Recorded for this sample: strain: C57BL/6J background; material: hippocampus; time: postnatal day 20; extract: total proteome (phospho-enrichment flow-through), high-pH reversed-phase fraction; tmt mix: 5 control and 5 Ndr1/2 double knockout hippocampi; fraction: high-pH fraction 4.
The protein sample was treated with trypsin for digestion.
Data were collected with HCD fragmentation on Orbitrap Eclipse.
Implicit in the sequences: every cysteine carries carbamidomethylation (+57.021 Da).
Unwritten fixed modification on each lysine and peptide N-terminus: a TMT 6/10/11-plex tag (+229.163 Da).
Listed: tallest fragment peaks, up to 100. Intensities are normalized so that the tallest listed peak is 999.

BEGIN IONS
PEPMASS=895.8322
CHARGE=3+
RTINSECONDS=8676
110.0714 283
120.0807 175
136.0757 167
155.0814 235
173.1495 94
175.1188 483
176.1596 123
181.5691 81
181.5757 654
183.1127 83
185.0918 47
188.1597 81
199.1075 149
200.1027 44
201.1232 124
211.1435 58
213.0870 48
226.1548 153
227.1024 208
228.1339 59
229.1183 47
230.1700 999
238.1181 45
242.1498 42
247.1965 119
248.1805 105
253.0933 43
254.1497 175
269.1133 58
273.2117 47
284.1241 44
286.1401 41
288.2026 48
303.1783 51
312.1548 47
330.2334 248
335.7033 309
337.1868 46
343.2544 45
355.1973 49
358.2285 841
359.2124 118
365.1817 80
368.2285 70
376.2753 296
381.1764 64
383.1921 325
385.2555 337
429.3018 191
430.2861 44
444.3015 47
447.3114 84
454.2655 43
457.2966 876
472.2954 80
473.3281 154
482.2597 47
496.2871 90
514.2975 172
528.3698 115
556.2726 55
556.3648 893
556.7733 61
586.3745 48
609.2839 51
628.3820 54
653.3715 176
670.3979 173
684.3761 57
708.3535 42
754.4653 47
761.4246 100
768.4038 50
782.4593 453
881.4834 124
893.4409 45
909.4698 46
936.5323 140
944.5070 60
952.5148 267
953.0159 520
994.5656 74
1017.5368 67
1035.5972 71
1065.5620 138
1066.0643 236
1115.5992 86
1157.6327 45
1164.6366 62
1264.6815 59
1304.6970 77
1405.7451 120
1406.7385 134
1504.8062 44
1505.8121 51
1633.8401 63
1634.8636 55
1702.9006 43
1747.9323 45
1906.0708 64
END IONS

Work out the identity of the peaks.
  175.1188 y1
  288.2026 y2
  385.2555 y3
  514.2975 y4
  670.3979 y5
  335.7033 y5 2+
  761.4246 y12 2+
  952.5148 y16 2+
  1065.5620 y18 2+
  358.2285 b1
  457.2966 b2
  556.3648 b3
  782.4593 b5
  936.5323 b7
  1035.5972 b8
  1164.6366 b9
  368.2285 y3-NH3
  496.2871 y4-H2O
  653.3715 y5-NH3
  768.4038 y6-NH3
  881.4834 y7-NH3
  994.5656 y8-NH3
  1157.6327 y9-NH3
  1304.6970 y10-NH3
  1405.7451 y11-NH3
  1504.8062 y12-NH3
  330.2334 a1
  429.3018 a2
  528.3698 a3
  754.4653 a5
  155.0814 internal PG
  183.1127 internal VT-H2O
  199.1075 internal PE-CO
  201.1232 internal VT
  211.1435 internal PL
  227.1024 internal PE
  229.1183 internal VE
  254.1497 internal PGV
  284.1241 internal EPG
  286.1401 internal GVE
  381.1764 internal PEPG
  383.1921 internal EPGV
  482.2597 internal PGVEV
  609.2839 internal PEPGVE
  120.0807 F immonium
  136.0757 Y immonium
  230.1700 whole tag
  953.0159 y16 2+ isotope
  1066.0643 y18 2+ isotope
  1406.7385 y11-NH3 isotope
  1505.8121 y12-NH3 isotope

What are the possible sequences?
QVVPEPGVEVTFYLLDREPLR
Reliability: 99%

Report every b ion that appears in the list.
b1, b2, b3, b5, b7, b8 and b9.

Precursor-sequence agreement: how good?
The calculated m/z equals 895.8320; accordingly, the error equals +0.3 ppm.

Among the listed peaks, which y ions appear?
y1, y2, y3, y4, y5, y12, y16 and y18.